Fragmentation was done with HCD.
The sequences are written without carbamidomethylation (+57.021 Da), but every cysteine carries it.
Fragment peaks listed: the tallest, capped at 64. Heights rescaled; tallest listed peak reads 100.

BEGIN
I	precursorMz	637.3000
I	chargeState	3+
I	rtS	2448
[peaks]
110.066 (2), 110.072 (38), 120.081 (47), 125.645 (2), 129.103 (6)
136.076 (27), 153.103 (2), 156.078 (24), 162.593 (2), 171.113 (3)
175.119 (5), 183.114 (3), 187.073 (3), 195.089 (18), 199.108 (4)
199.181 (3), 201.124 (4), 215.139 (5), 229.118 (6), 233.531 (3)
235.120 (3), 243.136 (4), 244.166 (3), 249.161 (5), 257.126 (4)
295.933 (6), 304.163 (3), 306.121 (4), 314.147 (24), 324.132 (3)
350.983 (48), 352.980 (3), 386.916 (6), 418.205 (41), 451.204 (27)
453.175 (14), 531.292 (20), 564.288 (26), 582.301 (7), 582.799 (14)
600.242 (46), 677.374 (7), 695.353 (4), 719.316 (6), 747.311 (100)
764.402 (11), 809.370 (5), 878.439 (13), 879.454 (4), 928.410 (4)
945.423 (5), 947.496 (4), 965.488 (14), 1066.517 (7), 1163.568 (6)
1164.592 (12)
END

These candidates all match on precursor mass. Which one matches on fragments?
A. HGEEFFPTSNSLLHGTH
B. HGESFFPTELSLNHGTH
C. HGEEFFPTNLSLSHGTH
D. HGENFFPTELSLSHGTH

A - HGEEFFPTSNSLLHGTH. The b and y ion matches total 18 for A, 7 for B, 14 for C and 6 for D.

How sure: 0.99
Identified fragments: immonium H at 110.072; immonium F at 120.081; y1 at 156.078; internal PT-CO at 171.113; internal SL-H2O at 183.114; internal GE at 187.073; b2 at 195.089; internal PT at 199.108; internal SL at 201.124; y2 at 257.126; b3-H2O at 306.121; y3 at 314.147; b3 at 324.132; y4 at 451.204; b4 at 453.175; y5 at 564.288; y11^2 at 582.301; b5 at 600.242; y6 at 677.374; a6 at 719.316; b6 at 747.311; y7 at 764.402; y8 at 878.439; b8 at 945.423; y9 at 965.488; y10 at 1066.517; y11 at 1163.568